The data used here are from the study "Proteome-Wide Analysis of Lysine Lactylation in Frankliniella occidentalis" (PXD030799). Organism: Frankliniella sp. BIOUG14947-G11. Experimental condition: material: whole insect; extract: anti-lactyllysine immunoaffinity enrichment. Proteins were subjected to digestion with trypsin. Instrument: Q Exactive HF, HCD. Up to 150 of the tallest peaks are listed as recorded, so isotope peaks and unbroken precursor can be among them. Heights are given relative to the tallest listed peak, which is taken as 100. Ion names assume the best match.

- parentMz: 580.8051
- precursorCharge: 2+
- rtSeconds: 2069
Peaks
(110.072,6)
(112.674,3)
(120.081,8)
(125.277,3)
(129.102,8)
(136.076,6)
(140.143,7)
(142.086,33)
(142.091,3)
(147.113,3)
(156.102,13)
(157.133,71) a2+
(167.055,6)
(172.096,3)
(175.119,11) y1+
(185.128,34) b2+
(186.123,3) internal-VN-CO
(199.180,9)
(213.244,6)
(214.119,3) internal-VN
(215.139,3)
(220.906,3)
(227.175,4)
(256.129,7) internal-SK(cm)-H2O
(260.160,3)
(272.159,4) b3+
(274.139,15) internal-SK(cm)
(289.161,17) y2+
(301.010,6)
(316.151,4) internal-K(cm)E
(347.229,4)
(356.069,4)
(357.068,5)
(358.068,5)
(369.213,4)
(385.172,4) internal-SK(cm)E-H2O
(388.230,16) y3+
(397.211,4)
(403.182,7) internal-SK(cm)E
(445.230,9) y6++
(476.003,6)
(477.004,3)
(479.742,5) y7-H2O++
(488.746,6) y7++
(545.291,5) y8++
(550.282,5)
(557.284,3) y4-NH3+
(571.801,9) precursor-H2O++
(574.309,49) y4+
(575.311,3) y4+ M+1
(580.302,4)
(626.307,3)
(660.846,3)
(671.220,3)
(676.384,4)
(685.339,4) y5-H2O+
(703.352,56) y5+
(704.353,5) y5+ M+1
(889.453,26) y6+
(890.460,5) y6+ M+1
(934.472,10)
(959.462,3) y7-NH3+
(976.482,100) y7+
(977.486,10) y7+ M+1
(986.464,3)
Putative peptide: ALSK(cm)EWVNR - 75%
Measured neutral mass: 1159.596 Da